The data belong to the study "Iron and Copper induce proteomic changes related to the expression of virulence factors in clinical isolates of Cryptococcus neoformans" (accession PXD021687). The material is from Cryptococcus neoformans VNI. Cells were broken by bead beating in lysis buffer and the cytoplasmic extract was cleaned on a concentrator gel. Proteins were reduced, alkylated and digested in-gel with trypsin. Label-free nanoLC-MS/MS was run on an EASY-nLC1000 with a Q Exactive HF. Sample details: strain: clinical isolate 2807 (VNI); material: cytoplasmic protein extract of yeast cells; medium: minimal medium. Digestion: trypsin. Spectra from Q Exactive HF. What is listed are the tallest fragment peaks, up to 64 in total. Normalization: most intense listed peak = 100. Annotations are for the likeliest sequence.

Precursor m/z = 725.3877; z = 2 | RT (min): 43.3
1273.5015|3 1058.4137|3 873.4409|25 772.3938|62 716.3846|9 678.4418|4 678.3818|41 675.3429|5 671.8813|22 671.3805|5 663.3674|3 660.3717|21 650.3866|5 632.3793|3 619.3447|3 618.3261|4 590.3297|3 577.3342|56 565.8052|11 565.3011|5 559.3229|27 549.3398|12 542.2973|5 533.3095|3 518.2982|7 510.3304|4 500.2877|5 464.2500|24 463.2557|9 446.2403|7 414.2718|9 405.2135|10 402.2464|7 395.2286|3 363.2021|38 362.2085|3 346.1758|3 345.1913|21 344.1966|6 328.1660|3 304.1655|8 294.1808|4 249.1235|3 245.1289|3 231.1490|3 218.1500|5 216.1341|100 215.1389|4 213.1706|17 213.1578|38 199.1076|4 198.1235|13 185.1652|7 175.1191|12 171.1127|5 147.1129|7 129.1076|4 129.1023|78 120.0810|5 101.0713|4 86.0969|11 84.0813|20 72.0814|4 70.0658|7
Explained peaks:
* 70.0658 = immonium P
* 72.0814 = immonium V
* 84.0813 = immonium K-17
* 86.0969 = immonium L/I
* 101.0713 = immonium Q
* 120.0810 = immonium F
* 175.1191 = y1
* 198.1235 = b2-18
* 199.1076 = b2-17
* 215.1389 = TI internal
* 216.1341 = b2
* 249.1235 = FT internal
* 344.1966 = FTI-18 internal
* 345.1913 = b3-18
* 346.1758 = b3-17
* 362.2085 = FTI internal
* 363.2021 = b3
* 402.2464 = y3
* 446.2403 = b4-18
* 463.2557 = FTIT internal
* 464.2500 = b4
* 549.3398 = a5
* 559.3229 = b5-18
* 577.3342 = b5
* 618.3261 = y5
* 650.3866 = a6
* 660.3717 = b6-18
* 675.3429 = y6
* 678.3818 = b6
* 716.3846 = p-18(2+)
* 772.3938 = y7
* 873.4409 = y8
Candidate: SKFTITPGSEQVR
Reliability: 0.99
Alternative assignments: nothing close
Formula: C63H104N18O21; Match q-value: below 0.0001; Organism: Cryptococcus neoformans; Residues the ladder does not order: S1-K2, S9-E10, Q11-V12